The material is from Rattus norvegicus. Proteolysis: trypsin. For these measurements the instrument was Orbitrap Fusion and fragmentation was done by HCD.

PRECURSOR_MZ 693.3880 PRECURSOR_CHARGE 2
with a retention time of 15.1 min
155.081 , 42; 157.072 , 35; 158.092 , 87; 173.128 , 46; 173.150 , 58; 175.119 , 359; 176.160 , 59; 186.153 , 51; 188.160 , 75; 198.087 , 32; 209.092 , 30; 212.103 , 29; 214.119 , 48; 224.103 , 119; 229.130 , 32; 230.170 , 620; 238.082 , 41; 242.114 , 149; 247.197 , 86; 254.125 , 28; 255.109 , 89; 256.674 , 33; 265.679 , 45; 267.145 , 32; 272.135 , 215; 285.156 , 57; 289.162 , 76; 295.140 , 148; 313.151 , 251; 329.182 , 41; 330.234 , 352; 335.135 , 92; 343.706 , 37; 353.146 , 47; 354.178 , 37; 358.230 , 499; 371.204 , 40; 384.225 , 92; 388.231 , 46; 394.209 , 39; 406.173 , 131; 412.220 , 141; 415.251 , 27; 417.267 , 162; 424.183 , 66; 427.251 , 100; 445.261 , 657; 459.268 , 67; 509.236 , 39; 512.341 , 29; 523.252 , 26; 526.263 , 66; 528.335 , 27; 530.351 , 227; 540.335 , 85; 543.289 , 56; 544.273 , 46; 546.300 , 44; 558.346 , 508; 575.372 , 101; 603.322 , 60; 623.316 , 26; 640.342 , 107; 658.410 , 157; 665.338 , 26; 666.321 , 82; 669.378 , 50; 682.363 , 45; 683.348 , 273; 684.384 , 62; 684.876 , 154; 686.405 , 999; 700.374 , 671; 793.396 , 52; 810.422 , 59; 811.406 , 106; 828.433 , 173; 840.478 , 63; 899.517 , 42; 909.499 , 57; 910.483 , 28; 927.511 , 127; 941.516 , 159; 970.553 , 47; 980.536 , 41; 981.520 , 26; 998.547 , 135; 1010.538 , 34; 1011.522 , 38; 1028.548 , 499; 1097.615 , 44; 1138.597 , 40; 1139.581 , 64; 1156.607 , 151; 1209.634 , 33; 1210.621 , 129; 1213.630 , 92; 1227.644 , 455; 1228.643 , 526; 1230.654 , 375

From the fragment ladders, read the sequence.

The precursor is at m/z 693.3880, its charge is 2+, and its neutral mass is 1384.761 Da.

Take water plus a proton (19.018) as the start and read the y series from the C-terminus:
y1 175.119: +156.101 = R
y2 289.162: +114.043 = N
y3 388.231: +99.069 = V
y4 459.268: +71.037 = A
y5 546.300: +87.032 = S
y6 603.322: +57.022 = G
y7 700.374: +97.052 = P
y8 828.433: +128.059 = Q
y9 941.516: +113.083 = L/I
y10 1028.548: +87.032 = S
Difference between MH+ and the last y ion: 357.22 = Q with the terminal +229.16

b ions: N-terminus first, starting mass one proton (1.007):
b1 358.230: +357.223 = Q with the terminal +229.16
b2 445.261: +87.031 = S
b3 558.346: +113.085 = L/I
b4 686.405: +128.059 = Q
b6 840.478: +154.073 = tentatively G + P, order unknown
b7 927.511: +87.033 = S
b8 998.547: +71.036 = A
b9 1097.615: +99.068 = V
From: last b ion; to: whole peptide (MH+ - H2O); difference: 270.14 = tentatively N + R, order unknown

Sequence matched: (tmt)-QSIQPGSAVNR (theoretical mass 1384.763 Da). These steps cannot tell L from I.

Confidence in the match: confident
Peaks accounted for:
155.081  PG internal
158.092  y1-NH3
175.119  y1
214.119  VN internal
224.103  PGS-H2O internal
230.170  tag ion
242.114  PGS internal
272.135  y2-NH3
285.156  AVN internal
289.162  y2
313.151  PGSA internal
329.182  SIQ internal
330.234  a1
358.230  b1
371.204  y3-NH3
388.231  y3
412.220  PGSAV internal
417.267  a2
427.251  b2-H2O
445.261  b2
459.268  y4
526.263  PGSAVN internal
530.351  a3
540.335  b3-H2O
546.300  y5
558.346  b3
603.322  y6
658.410  a4
669.378  b4-NH3
682.363  y7-H2O
683.348  y7-NH3
684.384  prec-H2O^2
684.876  prec-NH3^2
686.405  b4
700.374  y7
810.422  y8-H2O
811.406  y8-NH3
828.433  y8
840.478  b6
899.517  a7
909.499  b7-H2O
910.483  b7-NH3
927.511  b7
941.516  y9
970.553  a8
980.536  b8-H2O
981.520  b8-NH3
998.547  b8
1010.538  y10-H2O
1011.522  y10-NH3
1028.548  y10
1097.615  b9